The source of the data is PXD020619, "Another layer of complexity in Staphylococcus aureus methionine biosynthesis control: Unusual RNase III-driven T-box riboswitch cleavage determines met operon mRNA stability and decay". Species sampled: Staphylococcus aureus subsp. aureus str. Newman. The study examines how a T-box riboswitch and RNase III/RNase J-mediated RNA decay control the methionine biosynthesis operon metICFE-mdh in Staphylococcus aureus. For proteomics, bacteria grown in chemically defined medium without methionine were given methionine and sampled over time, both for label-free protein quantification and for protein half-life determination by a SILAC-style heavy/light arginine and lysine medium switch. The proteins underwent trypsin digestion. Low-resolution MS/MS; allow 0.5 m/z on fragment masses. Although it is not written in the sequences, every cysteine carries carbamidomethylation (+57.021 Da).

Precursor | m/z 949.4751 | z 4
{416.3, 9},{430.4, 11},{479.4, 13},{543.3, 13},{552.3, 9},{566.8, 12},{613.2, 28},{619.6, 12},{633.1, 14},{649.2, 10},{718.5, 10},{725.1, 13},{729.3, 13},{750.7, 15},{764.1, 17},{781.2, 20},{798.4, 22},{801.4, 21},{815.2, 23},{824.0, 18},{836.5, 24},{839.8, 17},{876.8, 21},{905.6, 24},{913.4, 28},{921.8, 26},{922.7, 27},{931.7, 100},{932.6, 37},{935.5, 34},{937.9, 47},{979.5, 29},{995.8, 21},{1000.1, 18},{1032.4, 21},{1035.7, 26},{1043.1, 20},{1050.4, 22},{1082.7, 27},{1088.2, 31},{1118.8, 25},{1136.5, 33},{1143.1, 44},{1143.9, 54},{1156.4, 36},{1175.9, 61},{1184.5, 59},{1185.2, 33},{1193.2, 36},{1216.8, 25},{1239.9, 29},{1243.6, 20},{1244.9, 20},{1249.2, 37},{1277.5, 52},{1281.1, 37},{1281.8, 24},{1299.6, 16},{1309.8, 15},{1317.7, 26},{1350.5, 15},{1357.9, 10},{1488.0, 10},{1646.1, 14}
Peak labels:
1032.4,y18^2+
1082.7,y19^2+ +T
1156.4,y20^2+ +F
1184.5,y21^2+ +G
1277.5,y24^2+ +GGA
922.7,y26^3+ +LV
1299.6,b12
1317.7,y25-H2O^2+
Proposed peptide: EKDDNDLSILVGGAGFTGVEFLGELTDRIPELCSK
Match confidence: 0.90
PTMs: only the fixed ones
Elemental formula: C165H264N42O58S
Monoisotopic mass: 3793.8720 Da
Backbone bonds with an ion: 7 of 34
Species: Staphylococcus aureus
Observed mass: 3793.871 Da